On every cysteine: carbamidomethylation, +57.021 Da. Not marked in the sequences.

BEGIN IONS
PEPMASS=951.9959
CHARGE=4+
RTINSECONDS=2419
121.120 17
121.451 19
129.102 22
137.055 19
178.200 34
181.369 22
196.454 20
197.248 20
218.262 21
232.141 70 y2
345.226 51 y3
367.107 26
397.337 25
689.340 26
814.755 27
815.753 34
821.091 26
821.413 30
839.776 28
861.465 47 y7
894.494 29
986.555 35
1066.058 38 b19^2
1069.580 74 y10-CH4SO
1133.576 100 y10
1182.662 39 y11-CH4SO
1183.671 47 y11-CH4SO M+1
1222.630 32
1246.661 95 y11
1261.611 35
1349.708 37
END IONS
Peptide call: EFVGKPTILDTINKTELACNNTVIGSQM(ox)QLQLGR
Assignment confidence: 60%
Close rivals: something else (40%)

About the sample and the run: Sample species: Homo sapiens. Experimental condition: strain: HEK293T; material: cells, anti-FLAG immunoprecipitate (SETD5 gel band); genotype: Flag-SETD5 and OGT overexpression; treatment: Thiamet-G (OGA inhibitor); extract: anti-FLAG immunoprecipitation, in-gel tryptic digest. Proteolysis was carried out with trypsin. Precursors were fragmented using HCD; instrument: Orbitrap Fusion Lumos.